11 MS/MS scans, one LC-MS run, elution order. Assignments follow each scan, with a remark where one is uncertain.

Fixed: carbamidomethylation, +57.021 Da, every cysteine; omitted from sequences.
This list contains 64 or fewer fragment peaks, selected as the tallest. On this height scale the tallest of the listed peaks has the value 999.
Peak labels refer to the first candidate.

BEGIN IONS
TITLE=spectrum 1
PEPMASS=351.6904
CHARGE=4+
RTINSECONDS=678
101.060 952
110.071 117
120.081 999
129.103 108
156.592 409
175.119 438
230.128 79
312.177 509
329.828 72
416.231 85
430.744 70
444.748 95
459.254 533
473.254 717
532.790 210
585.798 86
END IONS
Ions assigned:
| m/z | ion |
|---|---|
| 110.071 | imm. H |
| 120.081 | imm. F |
| 156.592 | y2++ |
| 175.119 | y1 |
| 230.128 | y3++ |
| 312.177 | y2 |
| 459.254 | y3 |
| 473.254 | b7++ |
ID: KFKHFQEFHR [good]
Elemental formula: C67H94N20O14

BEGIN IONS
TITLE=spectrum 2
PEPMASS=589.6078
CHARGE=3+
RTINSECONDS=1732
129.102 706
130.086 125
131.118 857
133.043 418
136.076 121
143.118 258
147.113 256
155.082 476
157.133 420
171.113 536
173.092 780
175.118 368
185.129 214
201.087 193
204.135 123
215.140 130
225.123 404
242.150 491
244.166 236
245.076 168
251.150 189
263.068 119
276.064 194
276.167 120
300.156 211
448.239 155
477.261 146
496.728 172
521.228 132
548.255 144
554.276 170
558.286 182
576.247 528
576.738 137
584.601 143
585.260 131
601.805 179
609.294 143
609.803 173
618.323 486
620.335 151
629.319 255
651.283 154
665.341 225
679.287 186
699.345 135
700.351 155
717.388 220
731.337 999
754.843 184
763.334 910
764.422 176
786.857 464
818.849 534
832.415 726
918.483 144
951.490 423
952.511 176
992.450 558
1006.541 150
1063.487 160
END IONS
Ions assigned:
| m/z | ion |
|---|---|
| 133.043 | imm. C(cam) |
| 157.133 | a2 |
| 175.118 | y1 |
| 185.129 | b2 |
| 242.150 | b3 |
| 496.728 | b9++ |
| 731.337 | b7 |
| 763.334 | y13++ |
| 818.849 | y15-NH3++ |
ID: IAGDM(+15.99)RATCPAFNGNR [good]
Elemental formula: C71H115N25O24S2
Protein: Interferon-induced very large GTPase 1 (GVINP1, Q7Z2Y8)
Residues: 2108-2123

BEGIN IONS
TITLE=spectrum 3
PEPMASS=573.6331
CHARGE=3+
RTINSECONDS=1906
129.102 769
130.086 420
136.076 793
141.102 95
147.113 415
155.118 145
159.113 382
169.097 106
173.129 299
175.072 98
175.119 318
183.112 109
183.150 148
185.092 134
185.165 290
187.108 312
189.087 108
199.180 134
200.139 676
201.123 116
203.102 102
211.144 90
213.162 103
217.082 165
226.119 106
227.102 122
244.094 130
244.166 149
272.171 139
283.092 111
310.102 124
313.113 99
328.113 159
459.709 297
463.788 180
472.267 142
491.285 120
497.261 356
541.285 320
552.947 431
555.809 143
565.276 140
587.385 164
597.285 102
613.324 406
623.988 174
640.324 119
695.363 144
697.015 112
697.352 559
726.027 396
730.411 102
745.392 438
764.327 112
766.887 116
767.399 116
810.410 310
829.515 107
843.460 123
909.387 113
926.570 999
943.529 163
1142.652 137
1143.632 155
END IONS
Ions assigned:
| m/z | ion |
|---|---|
| 129.102 | y1-H2O |
| 130.086 | y1-NH3 |
| 147.113 | y1 |
| 159.113 | a2 |
| 169.097 | b2-H2O |
| 187.108 | b2 |
| 463.788 | y8++ |
| 587.385 | y5 |
| 766.887 | y14++ |
| 810.410 | y15++ |
| 829.515 | y7 |
| 926.570 | y8 |
| 1142.652 | y10 |
ID: VSSSSESEPELAQLKK [good]
Elemental formula: C72H123N19O29
Protein: Ankyrin-2 (ANK2, Q01484)
Residues: 2660-2675

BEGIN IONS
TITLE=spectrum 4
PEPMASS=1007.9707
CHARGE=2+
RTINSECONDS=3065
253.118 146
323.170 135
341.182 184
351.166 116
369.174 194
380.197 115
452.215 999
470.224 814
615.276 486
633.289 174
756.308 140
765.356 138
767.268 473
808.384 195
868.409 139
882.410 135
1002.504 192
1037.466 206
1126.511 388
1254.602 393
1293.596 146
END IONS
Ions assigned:
| m/z | ion |
|---|---|
| 253.118 | y2 |
| 341.182 | a4 |
| 351.166 | b4-H2O |
| 369.174 | b4 |
| 452.215 | b5-H2O |
| 470.224 | b5 |
| 615.276 | b6-H2O |
| 633.289 | b6 |
| 808.384 | b14++ |
| 1126.511 | y9 |
| 1254.602 | y10 |
ID: (-17.03)-QASVTYQKPDKQEEFYA [good]
Elemental formula: C91H131N21O31

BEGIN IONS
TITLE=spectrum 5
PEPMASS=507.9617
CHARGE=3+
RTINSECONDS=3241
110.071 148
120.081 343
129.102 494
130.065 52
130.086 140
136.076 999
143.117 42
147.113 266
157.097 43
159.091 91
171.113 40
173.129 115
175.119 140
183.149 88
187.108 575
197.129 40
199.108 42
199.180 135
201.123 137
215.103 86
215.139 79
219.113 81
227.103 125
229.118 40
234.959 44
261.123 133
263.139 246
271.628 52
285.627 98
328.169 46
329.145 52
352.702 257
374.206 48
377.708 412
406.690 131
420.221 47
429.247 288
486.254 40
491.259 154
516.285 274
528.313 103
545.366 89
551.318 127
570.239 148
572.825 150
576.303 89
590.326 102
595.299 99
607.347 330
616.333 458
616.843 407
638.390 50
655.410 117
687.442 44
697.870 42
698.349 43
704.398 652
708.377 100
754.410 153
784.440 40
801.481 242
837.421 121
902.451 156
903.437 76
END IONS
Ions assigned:
| m/z | ion |
|---|---|
| 129.102 | y1-H2O |
| 130.086 | y1-NH3 |
| 136.076 | imm. Y |
| 147.113 | y1 |
| 352.702 | y6++ |
| 374.206 | int. PYI |
| 491.259 | y8++ |
| 590.326 | y5-NH3 |
| 607.347 | y5 |
| 638.390 | b6-NH3 |
| 655.410 | b6 |
| 704.398 | y6 |
ID: VKITVNYPPYISK [good]
Elemental formula: C73H116N16O19

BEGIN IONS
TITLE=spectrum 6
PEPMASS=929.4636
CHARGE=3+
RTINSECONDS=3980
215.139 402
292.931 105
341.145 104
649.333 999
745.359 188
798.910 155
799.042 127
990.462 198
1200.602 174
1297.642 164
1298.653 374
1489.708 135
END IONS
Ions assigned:
| m/z | ion |
|---|---|
| 215.139 | b2 |
| 649.333 | y12++ |
| 745.359 | b13++ |
| 990.462 | y9 |
| 1200.602 | y11 |
| 1297.642 | y12 |
| 1489.708 | b13 |
ID: TILSDDWKDAKTDPPIIEGNMEAAR [tentative]

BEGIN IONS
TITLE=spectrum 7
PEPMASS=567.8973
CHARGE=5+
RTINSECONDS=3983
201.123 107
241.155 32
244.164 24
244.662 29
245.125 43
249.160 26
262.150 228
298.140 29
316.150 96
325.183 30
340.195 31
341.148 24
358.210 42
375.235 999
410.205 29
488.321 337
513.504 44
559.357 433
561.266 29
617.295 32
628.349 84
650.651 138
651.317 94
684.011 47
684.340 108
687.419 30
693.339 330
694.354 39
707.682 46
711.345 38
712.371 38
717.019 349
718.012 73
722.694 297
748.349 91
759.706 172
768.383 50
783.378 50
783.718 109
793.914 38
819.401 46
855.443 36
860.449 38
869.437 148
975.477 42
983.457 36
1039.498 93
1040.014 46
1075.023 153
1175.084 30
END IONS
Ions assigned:
| m/z | ion |
|---|---|
| 201.123 | b2 |
| 244.662 | y4++ |
| 245.125 | y2-NH3 |
| 262.150 | y2 |
| 298.140 | b3-H2O |
| 316.150 | b3 |
| 341.148 | int. PDQ |
| 358.210 | y3-NH3 |
| 375.235 | y3 |
| 488.321 | y4 |
| 559.357 | y5 |
| 628.349 | b11++ |
| 650.651 | b17+++ |
| 687.419 | y6 |
| 693.339 | b18+++ |
| 717.019 | b19+++ |
| 759.706 | b20+++ |
| 783.378 | b21+++ |
| 783.718 | b21+++ 13C |
| 869.437 | b15++ |
| 975.477 | b17++ |
| 1039.498 | b18++ |
| 1075.023 | b19++ |
ID: LSDLQKEAEKLESEHPDQAQAILSR [good]
Elemental formula: C120H199N35O44

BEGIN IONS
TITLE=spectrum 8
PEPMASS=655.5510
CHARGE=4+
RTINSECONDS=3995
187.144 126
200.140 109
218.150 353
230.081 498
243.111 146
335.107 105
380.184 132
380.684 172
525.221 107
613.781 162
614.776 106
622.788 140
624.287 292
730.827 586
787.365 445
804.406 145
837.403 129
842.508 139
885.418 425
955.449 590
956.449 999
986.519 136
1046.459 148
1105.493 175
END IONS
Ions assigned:
| m/z | ion |
|---|---|
| 200.140 | y2-H2O |
| 218.150 | y2 |
| 525.221 | b4 |
| 624.287 | b5 |
| 730.827 | y12++ |
| 787.365 | b6 |
| 1046.459 | b8 |
ID: SWHNVYCVINNQEM(+15.99)GFYKDAK [good]
Elemental formula: C116H167N31O35S2

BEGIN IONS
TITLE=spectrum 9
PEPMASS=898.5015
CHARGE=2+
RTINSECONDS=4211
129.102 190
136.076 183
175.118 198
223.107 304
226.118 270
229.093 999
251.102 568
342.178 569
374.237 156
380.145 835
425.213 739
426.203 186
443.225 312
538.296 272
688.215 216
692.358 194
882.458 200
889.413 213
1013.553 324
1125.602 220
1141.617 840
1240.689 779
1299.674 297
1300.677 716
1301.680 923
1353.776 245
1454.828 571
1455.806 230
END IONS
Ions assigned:
| m/z | ion |
|---|---|
| 129.102 | y1-H2O |
| 229.093 | b2 |
| 342.178 | b3 |
| 374.237 | y3 |
| 425.213 | b4-H2O |
| 426.203 | b4-NH3 |
| 443.225 | b4 |
| 538.296 | b5-H2O |
| 1013.553 | y10 |
| 1141.617 | y11 |
| 1240.689 | y12 |
| 1353.776 | y13 |
| 1454.828 | y14 |
ID: NNITLVQDPATAALLNK [good]
Elemental formula: C78H134N22O26
Protein: Protocadherin Fat 3 (FAT3, Q8TDW7)
Residues: 4187-4203

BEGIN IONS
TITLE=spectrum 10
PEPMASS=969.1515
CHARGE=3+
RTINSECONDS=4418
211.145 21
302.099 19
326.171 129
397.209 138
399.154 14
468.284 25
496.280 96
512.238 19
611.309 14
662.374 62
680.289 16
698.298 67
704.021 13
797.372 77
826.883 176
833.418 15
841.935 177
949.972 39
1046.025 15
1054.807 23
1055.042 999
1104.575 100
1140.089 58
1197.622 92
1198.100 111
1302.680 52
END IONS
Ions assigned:
| m/z | ion |
|---|---|
| 211.145 | int. PI |
| 302.099 | b3 |
| 326.171 | int. PID |
| 397.209 | int. GEPI |
| 399.154 | b4 |
| 496.280 | int. PIDAV |
| 512.238 | b5 |
| 662.374 | y5 |
| 680.289 | b7-H2O |
| 698.298 | b7 |
| 797.372 | b8 |
| 833.418 | y16-NH3++ |
| 841.935 | y16++ |
| 949.972 | y18++ |
| 1046.025 | y20-H2O++ |
| 1055.042 | y20++ |
| 1104.575 | y21++ |
| 1140.089 | y22++ |
| 1197.622 | y23++ |
| 1302.680 | y25++ |
ID: DGEPIDAVPLSEPPAASSGPLQDSRPFR [good]
Elemental formula: C126H197N35O44
Protein: Immunoglobulin superfamily member 21 (IGSF21, Q96ID5)
Residues: 186-213

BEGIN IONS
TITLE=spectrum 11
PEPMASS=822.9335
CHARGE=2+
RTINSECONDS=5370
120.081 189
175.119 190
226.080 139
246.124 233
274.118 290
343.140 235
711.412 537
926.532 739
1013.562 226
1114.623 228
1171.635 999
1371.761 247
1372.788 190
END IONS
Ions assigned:
| m/z | ion |
|---|---|
| 175.119 | y1 |
| 246.124 | a2 |
| 274.118 | b2 |
| 343.140 | b3-H2O |
| 926.532 | y8 |
| 1013.562 | y9 |
| 1114.623 | y10 |
| 1171.635 | y11 |
| 1371.761 | y13 |
ID: SWSLGTSPLEVLAER [good]
Elemental formula: C73H117N19O24

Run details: The study's record names Homo sapiens and Mus musculus. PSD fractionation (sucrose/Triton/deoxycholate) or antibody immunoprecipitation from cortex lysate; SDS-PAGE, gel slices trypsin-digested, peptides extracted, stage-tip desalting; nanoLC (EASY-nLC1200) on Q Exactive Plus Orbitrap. Conditions of this sample: material: fetal cortex; time: third trimester; extract: postsynaptic density fraction. The peptides come from proteins digested with trypsin. Fragmentation | HCD.